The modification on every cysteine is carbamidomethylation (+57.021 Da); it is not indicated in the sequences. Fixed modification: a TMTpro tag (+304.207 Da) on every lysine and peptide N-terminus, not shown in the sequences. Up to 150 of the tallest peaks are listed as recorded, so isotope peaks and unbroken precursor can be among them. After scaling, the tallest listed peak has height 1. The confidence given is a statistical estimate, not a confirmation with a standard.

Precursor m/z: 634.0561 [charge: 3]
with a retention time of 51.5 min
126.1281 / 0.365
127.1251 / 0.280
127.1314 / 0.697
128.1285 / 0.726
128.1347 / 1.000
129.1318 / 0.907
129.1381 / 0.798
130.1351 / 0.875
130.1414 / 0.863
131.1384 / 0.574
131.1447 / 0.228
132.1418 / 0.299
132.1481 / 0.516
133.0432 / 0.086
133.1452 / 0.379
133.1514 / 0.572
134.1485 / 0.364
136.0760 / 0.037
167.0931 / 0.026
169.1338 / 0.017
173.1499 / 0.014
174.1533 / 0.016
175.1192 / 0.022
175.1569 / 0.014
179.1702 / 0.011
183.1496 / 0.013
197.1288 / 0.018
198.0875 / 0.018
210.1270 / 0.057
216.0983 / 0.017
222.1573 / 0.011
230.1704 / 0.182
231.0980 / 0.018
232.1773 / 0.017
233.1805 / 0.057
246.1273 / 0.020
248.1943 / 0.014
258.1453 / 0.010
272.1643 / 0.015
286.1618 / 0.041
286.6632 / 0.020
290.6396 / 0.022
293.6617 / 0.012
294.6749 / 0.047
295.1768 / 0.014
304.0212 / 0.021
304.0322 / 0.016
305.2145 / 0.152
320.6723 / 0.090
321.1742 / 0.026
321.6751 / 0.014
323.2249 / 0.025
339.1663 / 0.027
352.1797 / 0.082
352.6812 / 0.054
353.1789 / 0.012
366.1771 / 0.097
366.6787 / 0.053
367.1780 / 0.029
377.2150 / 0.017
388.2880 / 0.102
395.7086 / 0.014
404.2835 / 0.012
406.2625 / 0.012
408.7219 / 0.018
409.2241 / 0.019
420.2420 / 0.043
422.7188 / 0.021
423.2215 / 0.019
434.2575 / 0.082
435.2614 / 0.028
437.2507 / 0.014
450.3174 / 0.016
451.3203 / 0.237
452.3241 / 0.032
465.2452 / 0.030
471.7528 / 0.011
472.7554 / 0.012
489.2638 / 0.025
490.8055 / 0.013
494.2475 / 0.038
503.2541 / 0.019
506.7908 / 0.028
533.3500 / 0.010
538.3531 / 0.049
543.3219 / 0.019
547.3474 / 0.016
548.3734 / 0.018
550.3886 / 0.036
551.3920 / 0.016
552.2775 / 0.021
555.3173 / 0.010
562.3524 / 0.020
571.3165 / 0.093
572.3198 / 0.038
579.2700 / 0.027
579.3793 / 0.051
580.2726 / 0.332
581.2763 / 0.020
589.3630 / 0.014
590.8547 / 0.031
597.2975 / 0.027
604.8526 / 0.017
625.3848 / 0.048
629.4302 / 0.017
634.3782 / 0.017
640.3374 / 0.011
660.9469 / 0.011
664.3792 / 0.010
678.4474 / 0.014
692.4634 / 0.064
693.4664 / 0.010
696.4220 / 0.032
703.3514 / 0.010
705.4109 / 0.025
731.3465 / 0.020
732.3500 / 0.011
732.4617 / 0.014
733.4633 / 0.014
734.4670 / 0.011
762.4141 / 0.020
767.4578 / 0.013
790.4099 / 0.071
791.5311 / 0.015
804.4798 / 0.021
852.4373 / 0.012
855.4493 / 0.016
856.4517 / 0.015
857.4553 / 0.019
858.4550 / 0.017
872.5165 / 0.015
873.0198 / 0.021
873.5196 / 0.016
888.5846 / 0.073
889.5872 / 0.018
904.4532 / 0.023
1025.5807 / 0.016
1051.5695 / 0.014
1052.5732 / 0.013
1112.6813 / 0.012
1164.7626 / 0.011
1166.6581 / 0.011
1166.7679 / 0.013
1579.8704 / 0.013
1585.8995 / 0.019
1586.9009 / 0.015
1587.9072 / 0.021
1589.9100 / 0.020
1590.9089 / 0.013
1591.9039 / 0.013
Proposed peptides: {"CDKPVLQK": "99%"}
Backbone bonds with an ion: 7 of 7; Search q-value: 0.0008; Protein: Albumin (Alb, P02770); Protein positions: 303-310; Residues the ladder does not order: none
Ion assignments: 126.1281 (reporter); 127.1251 (reporter); 127.1314 (reporter); 128.1285 (reporter); 128.1347 (reporter); 129.1318 (reporter); 129.1381 (reporter); 130.1351 (reporter); 130.1414 (reporter); 131.1384 (reporter); 131.1447 (reporter); 132.1418 (reporter); 132.1481 (reporter); 133.0432 (immonium C(cam)); 133.1452 (reporter); 133.1514 (reporter); 134.1485 (reporter); 305.2145 (tag ion); 437.2507 (a1); 451.3203 (y1); 452.3241 (y1 isotope); 465.2452 (b1); 506.7908 (b3++); 552.2775 (a2); 555.3173 (b4++); 562.3524 (y2-NH3); 579.3793 (y2); 580.2726 (b2); 581.2763 (b2 isotope); 604.8526 (b5++); 629.4302 (KPV internal); 660.9469 (y6++); 692.4634 (y3); 693.4664 (y3 isotope); 791.5311 (y4); 888.5846 (y5); 889.5872 (y5 isotope)

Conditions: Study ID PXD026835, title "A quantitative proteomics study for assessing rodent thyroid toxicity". The sample analysed here came from Rattus norvegicus. Experimental condition: strain: Wistar (RjHan:WI), male; material: liver; fraction: 1. For digestion, trypsin was used. Recorded with HCD fragmentation (instrument: Q Exactive HF).